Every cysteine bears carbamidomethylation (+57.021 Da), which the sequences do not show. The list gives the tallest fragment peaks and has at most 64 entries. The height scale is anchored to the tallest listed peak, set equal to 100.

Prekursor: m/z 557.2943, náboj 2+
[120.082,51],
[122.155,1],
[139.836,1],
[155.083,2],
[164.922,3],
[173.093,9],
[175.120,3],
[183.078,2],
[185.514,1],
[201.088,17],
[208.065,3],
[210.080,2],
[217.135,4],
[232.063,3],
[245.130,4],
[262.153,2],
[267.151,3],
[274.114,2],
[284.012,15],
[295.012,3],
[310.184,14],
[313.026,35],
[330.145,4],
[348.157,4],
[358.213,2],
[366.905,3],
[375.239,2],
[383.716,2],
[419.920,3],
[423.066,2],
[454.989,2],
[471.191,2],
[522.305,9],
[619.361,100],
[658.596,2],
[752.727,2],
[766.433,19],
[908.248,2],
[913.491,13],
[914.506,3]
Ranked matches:
- EAFFPFISR (prob. 99%)
Modifications: none
Molecular formula: C55H76N12O13
Bonds covered: 7 of 8
From protein: Thyroid peroxidase (TPO, P07202)
Position in protein: 17-25
Ions assigned: 120.082 [imm(F)], 173.093 [a2], 175.120 [y1], 183.078 [b2-H2O], 201.088 [b2], 245.130 [y2-NH3], 262.153 [y2], 310.184 [y5++], 330.145 [b3-H2O], 348.157 [b3], 358.213 [y3-NH3], 375.239 [y3], 383.716 [y6++], 522.305 [y4], 619.361 [y5], 766.433 [y6], 913.491 [y7]

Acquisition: Organism of origin: Homo sapiens. MS2 fragmentation method: HCD.